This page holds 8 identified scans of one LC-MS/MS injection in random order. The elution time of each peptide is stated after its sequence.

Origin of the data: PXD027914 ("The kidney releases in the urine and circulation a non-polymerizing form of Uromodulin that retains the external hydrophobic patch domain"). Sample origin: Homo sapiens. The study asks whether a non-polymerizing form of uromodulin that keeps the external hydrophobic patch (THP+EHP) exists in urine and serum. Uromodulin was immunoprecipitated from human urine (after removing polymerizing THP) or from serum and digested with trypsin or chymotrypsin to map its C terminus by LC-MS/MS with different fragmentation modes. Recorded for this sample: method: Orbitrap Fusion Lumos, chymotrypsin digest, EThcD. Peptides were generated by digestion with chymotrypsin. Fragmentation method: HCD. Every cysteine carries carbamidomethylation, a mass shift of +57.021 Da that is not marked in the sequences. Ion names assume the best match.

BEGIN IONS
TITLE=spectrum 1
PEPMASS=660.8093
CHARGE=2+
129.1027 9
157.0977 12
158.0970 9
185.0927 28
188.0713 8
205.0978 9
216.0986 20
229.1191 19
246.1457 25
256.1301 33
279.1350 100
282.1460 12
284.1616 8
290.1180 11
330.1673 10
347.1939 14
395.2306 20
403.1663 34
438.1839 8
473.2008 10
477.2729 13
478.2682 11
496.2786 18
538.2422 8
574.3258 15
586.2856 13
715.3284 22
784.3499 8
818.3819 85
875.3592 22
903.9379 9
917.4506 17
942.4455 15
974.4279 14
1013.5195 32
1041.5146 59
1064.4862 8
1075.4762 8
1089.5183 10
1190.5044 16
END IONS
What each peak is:
m/z 246.1457: y(2)
m/z 347.1939: y(3)
m/z 473.2008: b(4)
m/z 586.2856: b(5)
m/z 715.3284: b(6)
m/z 875.3592: b(7)
m/z 438.1839: b(7)++
m/z 974.4279: b(8)
m/z 1075.4762: b(9)
m/z 538.2422: b(9)++
m/z 229.1191: y(2)-NH3
m/z 330.1673: y(3)-NH3
m/z 403.1663: internal LEC
Peptide call: DNKDLECVTNL
Confidence in the match: 0.99
Elution time: 62.8 minutes

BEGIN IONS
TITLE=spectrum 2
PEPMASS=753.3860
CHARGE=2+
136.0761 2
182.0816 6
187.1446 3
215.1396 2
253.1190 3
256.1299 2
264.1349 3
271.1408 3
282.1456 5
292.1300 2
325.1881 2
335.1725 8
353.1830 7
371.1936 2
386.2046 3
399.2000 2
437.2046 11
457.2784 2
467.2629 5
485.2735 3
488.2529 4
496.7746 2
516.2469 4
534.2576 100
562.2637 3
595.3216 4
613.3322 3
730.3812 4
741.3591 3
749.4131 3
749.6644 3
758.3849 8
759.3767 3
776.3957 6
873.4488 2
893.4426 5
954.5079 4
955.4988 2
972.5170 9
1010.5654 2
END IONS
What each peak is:
m/z 182.0816: y(1)
m/z 253.1190: y(2)
m/z 437.2046: y(4)
m/z 534.2576: y(5)
m/z 730.3812: y(7)
m/z 893.4426: y(8)
m/z 215.1396: b(2)
m/z 386.2046: b(4)
m/z 485.2735: b(5)
m/z 613.3322: b(6)
m/z 776.3957: b(7)
m/z 873.4488: b(8)
m/z 972.5170: b(9)
m/z 516.2469: y(5)-H2O
m/z 467.2629: b(5)-H2O
m/z 595.3216: b(6)-H2O
m/z 758.3849: b(7)-H2O
m/z 759.3767: b(7)-NH3
m/z 954.5079: b(9)-H2O
m/z 955.4988: b(9)-NH3
m/z 187.1446: a(2)
m/z 457.2784: a(5)
m/z 256.1299: internal PSA
m/z 264.1349: internal QY-CO
m/z 271.1408: internal NGV
m/z 282.1456: internal PPS
m/z 292.1300: internal QY
m/z 353.1830: internal PPSA
m/z 399.2000: internal NGVQ
m/z 488.2529: internal VQYP
m/z 136.0761: Y immonium
Peptide call: TINGVQYPVPPSAY
Confidence in the match: 0.99
Elution time: 91.6 minutes

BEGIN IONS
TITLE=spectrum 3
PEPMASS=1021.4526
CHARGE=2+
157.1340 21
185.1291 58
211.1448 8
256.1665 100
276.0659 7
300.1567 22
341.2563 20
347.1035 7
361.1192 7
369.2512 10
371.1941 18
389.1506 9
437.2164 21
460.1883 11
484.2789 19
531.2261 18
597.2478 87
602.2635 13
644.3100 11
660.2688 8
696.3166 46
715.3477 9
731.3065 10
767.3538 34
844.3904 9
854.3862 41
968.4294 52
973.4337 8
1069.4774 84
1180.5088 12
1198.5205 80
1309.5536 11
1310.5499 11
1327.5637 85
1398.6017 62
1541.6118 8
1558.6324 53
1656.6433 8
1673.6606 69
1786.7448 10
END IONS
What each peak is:
m/z 437.2164: y(3)
m/z 597.2478: y(4)
m/z 696.3166: y(5)
m/z 767.3538: y(6)
m/z 854.3862: y(7)
m/z 968.4294: y(8)
m/z 1069.4774: y(9)
m/z 1198.5205: y(10)
m/z 1327.5637: y(11)
m/z 1398.6017: y(12)
m/z 1558.6324: y(13)
m/z 1673.6606: y(14)
m/z 1786.7448: y(15)
m/z 185.1291: b(2)
m/z 256.1665: b(3)
m/z 369.2512: b(4)
m/z 484.2789: b(5)
m/z 644.3100: b(6)
m/z 715.3477: b(7)
m/z 844.3904: b(8)
m/z 973.4337: b(9)
m/z 1180.5088: y(10)-H2O
m/z 1309.5536: y(11)-H2O
m/z 1541.6118: y(13)-NH3
m/z 1656.6433: y(14)-NH3
m/z 157.1340: a(2)
m/z 341.2563: a(4)
m/z 276.0659: internal DC
m/z 300.1567: internal ALD
m/z 347.1035: internal DCA
m/z 361.1192: internal CAE
m/z 371.1941: internal AALD
m/z 389.1506: internal LDC
m/z 460.1883: internal ALDC
m/z 1310.5499: y(11)-H2O 13C
Peptide call: LAALDCAEETNSAVCRDF
Confidence in the match: 0.99
Elution time: 87.6 minutes

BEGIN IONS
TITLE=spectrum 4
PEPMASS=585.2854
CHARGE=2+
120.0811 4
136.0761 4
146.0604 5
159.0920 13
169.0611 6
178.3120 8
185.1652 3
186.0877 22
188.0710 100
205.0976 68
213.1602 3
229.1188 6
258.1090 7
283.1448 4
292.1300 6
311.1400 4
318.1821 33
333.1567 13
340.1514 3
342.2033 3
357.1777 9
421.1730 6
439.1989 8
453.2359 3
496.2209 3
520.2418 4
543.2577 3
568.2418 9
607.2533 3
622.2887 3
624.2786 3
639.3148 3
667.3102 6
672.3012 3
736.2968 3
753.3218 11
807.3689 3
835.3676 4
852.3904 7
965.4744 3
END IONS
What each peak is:
m/z 205.0976: y(1)
m/z 318.1821: y(2)
m/z 186.0877: b(2)
m/z 333.1567: b(3)
m/z 496.2209: b(4)
m/z 624.2786: b(5)
m/z 753.3218: b(6)
m/z 852.3904: b(7)
m/z 965.4744: b(8)
m/z 169.0611: b(2)-NH3
m/z 607.2533: b(5)-NH3
m/z 736.2968: b(6)-NH3
m/z 835.3676: b(7)-NH3
m/z 185.1652: internal VL-CO
m/z 213.1602: internal VL
m/z 229.1188: internal EV
m/z 258.1090: internal QE
m/z 283.1448: internal FY-CO
m/z 292.1300: internal YQ
m/z 311.1400: internal FY
m/z 342.2033: internal EVL
m/z 357.1777: internal QEV
m/z 421.1730: internal YQE
m/z 439.1989: internal QFY
m/z 520.2418: internal YQEV
m/z 568.2418: internal FYQE
m/z 120.0811: F immonium
m/z 136.0761: Y immonium
m/z 159.0920: W immonium
Peptide call: GQFYQEVLW
Confidence in the match: 0.99
Elution time: 127.4 minutes

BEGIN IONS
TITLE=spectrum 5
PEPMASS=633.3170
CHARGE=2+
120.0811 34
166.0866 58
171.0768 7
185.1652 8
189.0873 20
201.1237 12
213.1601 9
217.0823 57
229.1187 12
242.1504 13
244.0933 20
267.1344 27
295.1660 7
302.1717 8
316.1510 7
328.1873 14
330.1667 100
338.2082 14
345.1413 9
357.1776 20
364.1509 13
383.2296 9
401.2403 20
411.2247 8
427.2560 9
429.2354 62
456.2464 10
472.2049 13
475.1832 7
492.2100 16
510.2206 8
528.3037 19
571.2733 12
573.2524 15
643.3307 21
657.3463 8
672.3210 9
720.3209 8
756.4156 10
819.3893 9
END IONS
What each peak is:
m/z 166.0866: y(1)
m/z 267.1344: y(2)
m/z 510.2206: y(4)
m/z 217.0823: b(2)
m/z 330.1667: b(3)
m/z 429.2354: b(4)
m/z 528.3037: b(5)
m/z 643.3307: b(6)
m/z 756.4156: b(7)
m/z 364.1509: y(3)-H2O
m/z 492.2100: y(4)-H2O
m/z 720.3209: y(6)-H2O
m/z 819.3893: y(7)-H2O
m/z 411.2247: b(4)-H2O
m/z 189.0873: a(2)
m/z 302.1717: a(3)
m/z 401.2403: a(4)
m/z 185.1652: internal LV-CO
m/z 201.1237: internal DL-CO
m/z 213.1601: internal LV
m/z 229.1187: internal DL
m/z 242.1504: internal LQ
m/z 244.0933: internal QD
m/z 328.1873: internal DLV
m/z 345.1413: internal QDT
m/z 357.1776: internal DLQ
m/z 427.2560: internal DLVV
m/z 456.2464: internal VDLQ
m/z 472.2049: internal DLQD
m/z 120.0811: F immonium
Peptide call: TDLVVDLQDTF
Confidence in the match: 0.99
Elution time: 142.7 minutes

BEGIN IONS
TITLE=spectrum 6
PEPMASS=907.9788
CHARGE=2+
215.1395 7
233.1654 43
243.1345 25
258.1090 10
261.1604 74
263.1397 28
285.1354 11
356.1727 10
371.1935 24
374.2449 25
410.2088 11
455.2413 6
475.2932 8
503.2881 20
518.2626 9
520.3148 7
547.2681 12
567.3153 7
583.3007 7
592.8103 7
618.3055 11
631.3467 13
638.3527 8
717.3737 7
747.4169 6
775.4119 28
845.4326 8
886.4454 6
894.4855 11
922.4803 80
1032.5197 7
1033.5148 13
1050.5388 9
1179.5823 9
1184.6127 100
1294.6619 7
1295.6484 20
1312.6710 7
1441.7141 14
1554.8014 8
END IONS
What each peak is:
m/z 263.1397: y(2)
m/z 410.2088: y(3)
m/z 547.2681: y(4)
m/z 618.3055: y(5)
m/z 717.3737: y(6)
m/z 845.4326: y(7)
m/z 1184.6127: y(10)
m/z 592.8103: y(10)++
m/z 1312.6710: y(11)
m/z 1441.7141: y(12)
m/z 1554.8014: y(13)
m/z 261.1604: b(2)
m/z 374.2449: b(3)
m/z 503.2881: b(4)
m/z 631.3467: b(5)
m/z 1294.6619: y(11)-H2O
m/z 1295.6484: y(11)-NH3
m/z 233.1654: a(2)
m/z 475.2932: a(4)
m/z 215.1395: internal LE-CO
m/z 243.1345: internal LE
m/z 258.1090: internal EQ
m/z 285.1354: internal HF
m/z 356.1727: internal AHF
m/z 371.1935: internal LEQ
m/z 455.2413: internal VAHF
m/z 567.3153: internal PEIQV
m/z 638.3527: internal PEIQVA
Peptide call: FLLEQPEIQVAHFPF
Confidence in the match: 0.99
Elution time: 153.4 minutes

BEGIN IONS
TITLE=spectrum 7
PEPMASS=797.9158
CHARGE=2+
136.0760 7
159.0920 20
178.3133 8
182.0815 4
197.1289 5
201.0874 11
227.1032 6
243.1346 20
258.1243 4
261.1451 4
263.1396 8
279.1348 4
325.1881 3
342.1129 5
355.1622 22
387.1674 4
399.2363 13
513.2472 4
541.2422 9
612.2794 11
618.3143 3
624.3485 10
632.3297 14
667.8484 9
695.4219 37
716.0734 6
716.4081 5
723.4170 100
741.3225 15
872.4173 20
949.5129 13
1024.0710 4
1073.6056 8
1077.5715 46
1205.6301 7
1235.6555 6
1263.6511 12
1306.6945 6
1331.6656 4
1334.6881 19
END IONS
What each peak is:
m/z 261.1451: y(2)
m/z 872.4173: y(7)
m/z 399.2363: b(3)
m/z 624.3485: b(5)
m/z 723.4170: b(6)
m/z 949.5129: b(8)
m/z 1077.5715: b(9)
m/z 1263.6511: b(10)
m/z 632.3297: b(10)++
m/z 1334.6881: b(11)
m/z 667.8484: b(11)++
m/z 243.1346: y(2)-H2O
m/z 695.4219: a(6)
m/z 1235.6555: a(10)
m/z 1306.6945: a(11)
m/z 197.1289: internal VP
m/z 201.0874: internal AE
m/z 227.1032: internal EP
m/z 258.1243: internal WA
m/z 325.1881: internal PQV
m/z 355.1622: internal EPQ
m/z 387.1674: internal WAE
m/z 541.2422: internal PEQW
m/z 612.2794: internal PEQWA
m/z 741.3225: internal PEQWAE
m/z 159.0920: W immonium
Peptide call: RLEPQVPEQWAEL
Confidence in the match: 0.99
Elution time: 102.2 minutes

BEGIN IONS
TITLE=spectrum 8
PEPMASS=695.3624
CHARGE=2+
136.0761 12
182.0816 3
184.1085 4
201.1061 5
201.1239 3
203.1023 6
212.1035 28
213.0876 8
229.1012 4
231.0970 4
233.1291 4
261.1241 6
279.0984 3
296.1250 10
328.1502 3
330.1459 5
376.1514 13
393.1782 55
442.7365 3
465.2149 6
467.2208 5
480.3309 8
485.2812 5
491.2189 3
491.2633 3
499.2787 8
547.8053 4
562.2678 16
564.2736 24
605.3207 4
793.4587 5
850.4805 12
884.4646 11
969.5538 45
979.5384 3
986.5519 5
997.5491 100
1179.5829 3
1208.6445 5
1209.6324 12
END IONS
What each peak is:
m/z 182.0816: y(1)
m/z 296.1250: y(2)
m/z 393.1782: y(3)
m/z 1179.5829: y(10)
m/z 480.3309: b(4)
m/z 793.4587: b(7)
m/z 850.4805: b(8)
m/z 997.5491: b(9)
m/z 499.2787: b(9)++
m/z 547.8053: b(10)++
m/z 1208.6445: b(11)
m/z 279.0984: y(2)-NH3
m/z 376.1514: y(3)-NH3
m/z 979.5384: b(9)-H2O
m/z 969.5538: a(9)
m/z 184.1085: internal PN-CO
m/z 212.1035: internal PN
m/z 136.0761: Y immonium
Peptide call: LPLRPSEGFPNY
Confidence in the match: 0.99
Elution time: 75.9 minutes